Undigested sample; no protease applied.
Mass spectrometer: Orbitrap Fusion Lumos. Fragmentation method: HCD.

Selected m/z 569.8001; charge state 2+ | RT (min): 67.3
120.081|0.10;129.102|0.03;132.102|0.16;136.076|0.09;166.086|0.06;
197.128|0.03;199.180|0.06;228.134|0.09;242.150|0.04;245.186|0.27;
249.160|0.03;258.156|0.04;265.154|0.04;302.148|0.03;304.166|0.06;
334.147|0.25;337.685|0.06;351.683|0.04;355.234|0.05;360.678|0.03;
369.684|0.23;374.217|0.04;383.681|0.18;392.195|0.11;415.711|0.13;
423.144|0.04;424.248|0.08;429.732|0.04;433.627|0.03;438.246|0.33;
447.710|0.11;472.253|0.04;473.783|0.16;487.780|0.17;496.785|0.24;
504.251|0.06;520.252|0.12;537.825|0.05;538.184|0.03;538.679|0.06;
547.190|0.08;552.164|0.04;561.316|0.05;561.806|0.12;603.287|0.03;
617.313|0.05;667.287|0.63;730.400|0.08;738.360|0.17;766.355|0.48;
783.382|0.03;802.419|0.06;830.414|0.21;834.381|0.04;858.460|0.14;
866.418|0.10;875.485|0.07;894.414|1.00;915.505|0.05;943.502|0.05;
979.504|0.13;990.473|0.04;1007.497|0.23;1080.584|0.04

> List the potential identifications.
1. TRFDM[+15.9949]VQLI: confident

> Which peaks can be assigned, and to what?
* 120.081 = Imm-F
* 132.102 = y1
* 228.134 = int VQ
* 242.150 = int QL
* 245.186 = y2
* 258.156 = b2
* 334.147 = b5++
* 355.234 = y3-H2O
* 383.681 = b6++
* 447.710 = b7++
* 504.251 = b8++
* 520.252 = b4
* 603.287 = b5-CH4SO
* 667.287 = b5
* 738.360 = a6
* 766.355 = b6
* 830.414 = b7-CH4SO
* 866.418 = a7
* 894.414 = b7
* 943.502 = b8-CH4SO
* 979.504 = a8
* 990.473 = b8-NH3
* 1007.497 = b8

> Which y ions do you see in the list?
y1 and y2.

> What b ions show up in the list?
b2, b4, b5, b6, b7 and b8.

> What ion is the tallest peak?
The signal at m/z 894.414 corresponds to b7, namely the first 7 residues (TRFDMVQ), charge 1+.